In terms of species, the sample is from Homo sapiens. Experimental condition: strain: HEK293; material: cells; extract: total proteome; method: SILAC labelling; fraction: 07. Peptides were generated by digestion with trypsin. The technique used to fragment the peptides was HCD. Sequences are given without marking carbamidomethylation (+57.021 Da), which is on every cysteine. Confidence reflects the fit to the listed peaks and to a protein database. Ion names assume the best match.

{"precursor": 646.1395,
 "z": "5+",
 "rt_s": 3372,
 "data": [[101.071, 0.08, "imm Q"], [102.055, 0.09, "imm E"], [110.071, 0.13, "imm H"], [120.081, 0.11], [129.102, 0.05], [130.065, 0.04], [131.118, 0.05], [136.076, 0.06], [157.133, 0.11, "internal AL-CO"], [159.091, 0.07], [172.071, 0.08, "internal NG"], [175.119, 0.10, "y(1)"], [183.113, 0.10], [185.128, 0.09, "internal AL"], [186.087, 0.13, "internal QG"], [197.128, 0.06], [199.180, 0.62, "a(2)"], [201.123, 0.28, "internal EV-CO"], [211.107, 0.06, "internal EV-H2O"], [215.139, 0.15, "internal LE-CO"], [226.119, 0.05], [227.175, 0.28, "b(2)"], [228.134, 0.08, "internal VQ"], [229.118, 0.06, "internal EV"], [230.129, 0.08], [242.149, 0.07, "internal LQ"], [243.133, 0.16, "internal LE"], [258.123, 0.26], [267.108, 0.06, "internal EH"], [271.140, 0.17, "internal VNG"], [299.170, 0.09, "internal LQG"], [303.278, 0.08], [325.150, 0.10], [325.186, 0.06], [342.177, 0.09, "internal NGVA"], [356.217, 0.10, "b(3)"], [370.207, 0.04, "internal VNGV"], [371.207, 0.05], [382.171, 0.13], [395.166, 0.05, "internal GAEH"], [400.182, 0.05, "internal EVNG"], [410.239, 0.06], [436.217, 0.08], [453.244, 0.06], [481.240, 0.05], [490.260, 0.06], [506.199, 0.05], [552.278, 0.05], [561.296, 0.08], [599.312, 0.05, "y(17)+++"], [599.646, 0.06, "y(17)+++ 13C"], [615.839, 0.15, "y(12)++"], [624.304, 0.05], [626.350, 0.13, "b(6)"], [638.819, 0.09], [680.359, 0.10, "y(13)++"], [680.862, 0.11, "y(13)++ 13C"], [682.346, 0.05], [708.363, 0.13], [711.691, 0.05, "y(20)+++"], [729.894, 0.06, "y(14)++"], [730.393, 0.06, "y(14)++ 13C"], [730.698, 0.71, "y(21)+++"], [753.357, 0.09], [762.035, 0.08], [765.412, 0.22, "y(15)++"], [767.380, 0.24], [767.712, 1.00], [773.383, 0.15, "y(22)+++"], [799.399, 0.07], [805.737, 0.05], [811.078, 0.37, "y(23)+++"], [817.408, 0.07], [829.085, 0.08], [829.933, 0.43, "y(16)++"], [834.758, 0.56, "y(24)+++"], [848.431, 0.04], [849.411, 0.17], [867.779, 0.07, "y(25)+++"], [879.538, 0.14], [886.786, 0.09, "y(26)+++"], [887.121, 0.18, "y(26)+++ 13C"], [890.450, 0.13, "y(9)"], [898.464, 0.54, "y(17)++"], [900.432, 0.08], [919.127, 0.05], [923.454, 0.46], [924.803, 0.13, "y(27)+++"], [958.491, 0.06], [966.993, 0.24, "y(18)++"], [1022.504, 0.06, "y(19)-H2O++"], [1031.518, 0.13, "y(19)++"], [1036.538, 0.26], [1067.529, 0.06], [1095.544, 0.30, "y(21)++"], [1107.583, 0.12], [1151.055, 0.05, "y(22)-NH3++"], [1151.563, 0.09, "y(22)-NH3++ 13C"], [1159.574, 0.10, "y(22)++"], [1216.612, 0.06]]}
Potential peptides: {"LLEVNGVALQGAEHHEAVEALRGAGTAVQMR": "secure, 99%"}
Precursor error: -2.0 ppm | Bond coverage: 20 of 30 | Protein: Protein scribble homolog (SCRIB, Q14160) | Residues: 780-810 | Protein's organism: Homo sapiens